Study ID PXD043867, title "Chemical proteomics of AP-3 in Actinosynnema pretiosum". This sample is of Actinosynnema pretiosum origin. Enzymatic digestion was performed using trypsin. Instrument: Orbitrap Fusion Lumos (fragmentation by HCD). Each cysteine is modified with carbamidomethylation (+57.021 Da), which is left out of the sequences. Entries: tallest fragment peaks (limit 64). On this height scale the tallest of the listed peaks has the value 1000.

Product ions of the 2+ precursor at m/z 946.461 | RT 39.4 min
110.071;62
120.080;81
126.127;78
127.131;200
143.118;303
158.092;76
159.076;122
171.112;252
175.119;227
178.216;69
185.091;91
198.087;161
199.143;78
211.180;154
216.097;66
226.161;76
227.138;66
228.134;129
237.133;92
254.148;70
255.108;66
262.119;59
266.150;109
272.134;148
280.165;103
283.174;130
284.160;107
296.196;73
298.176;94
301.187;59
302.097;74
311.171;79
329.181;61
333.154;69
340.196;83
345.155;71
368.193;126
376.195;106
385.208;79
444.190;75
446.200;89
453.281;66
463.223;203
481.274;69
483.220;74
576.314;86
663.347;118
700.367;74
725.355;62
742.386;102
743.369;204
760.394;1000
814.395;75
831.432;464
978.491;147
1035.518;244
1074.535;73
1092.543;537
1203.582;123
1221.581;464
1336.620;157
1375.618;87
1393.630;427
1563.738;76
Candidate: GLGTGLGDEGGFAPSLSSNR
ID confidence: 99%
Also possible: nothing close
Formula: C79H126N24O30
Calculated monoisotopic mass: 1890.9072 Da
Cleavages seen: 16 of 19
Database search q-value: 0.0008
Fragment annotation:
* 120.080 = immonium F
* 143.118 = a2
* 158.092 = y1-NH3
* 159.076 = internal GT
* 171.112 = b2
* 175.119 = y1
* 185.091 = internal PS
* 198.087 = internal GTG-H2O
* 216.097 = internal GTG
* 228.134 = b3
* 262.119 = internal GGF
* 272.134 = y2-NH3
* 280.165 = internal PSL-H2O
* 298.176 = internal PSL
* 301.187 = a4
* 302.097 = internal GDE
* 311.171 = b4-H2O
* 329.181 = b4
* 333.154 = internal GGFA
* 368.193 = b5-H2O
* 376.195 = y3
* 385.208 = internal PSLS
* 446.200 = y4-NH3
* 463.223 = y4
* 481.274 = b6-H2O
* 576.314 = y5
* 663.347 = y6
* 742.386 = y7-H2O
* 743.369 = y7-NH3
* 760.394 = y7
* 814.395 = y8-NH3
* 831.432 = y8
* 978.491 = y9
* 1035.518 = y10
* 1074.535 = y11-H2O
* 1092.543 = y11
* 1203.582 = y12-H2O
* 1221.581 = y12
* 1336.620 = y13
* 1375.618 = y14-H2O
* 1393.630 = y14
* 1563.738 = y16